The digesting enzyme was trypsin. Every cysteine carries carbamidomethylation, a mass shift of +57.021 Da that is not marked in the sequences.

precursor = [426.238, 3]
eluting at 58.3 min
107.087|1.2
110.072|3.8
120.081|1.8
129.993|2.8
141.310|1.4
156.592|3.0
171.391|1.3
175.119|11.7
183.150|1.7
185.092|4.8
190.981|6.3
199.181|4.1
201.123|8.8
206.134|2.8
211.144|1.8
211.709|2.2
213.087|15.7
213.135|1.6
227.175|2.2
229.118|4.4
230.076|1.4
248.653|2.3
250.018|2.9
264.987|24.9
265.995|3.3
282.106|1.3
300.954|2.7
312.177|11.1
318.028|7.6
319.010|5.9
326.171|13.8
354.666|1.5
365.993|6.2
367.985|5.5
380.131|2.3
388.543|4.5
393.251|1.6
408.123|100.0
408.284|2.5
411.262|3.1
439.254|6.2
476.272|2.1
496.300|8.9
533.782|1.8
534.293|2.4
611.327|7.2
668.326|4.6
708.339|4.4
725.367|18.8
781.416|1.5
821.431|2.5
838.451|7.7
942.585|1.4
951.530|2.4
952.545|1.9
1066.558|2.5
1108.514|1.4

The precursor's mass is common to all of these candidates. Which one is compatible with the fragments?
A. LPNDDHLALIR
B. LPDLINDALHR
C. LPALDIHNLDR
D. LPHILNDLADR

Answer: B
Series b and y, matched ions: 4 for A, 17 for B, 4 for C and 4 for D.

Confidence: very high
Assigned peaks: {"175.119": "y1", "312.177": "y2", "156.592": "y2²⁺", "213.135": "y3²⁺", "496.300": "y4", "248.653": "y4²⁺", "611.327": "y5", "725.367": "y6", "838.451": "y7", "951.530": "y8", "476.272": "y8²⁺", "1066.558": "y9", "533.782": "y9²⁺", "388.543": "y10³⁺", "211.144": "b2", "326.171": "b3", "439.254": "b4", "781.416": "b7", "708.339": "y6-NH3", "821.431": "y7-NH3", "183.150": "a2", "411.262": "a4", "668.326": "internal-PDLIND", "110.072": "imm(H)"}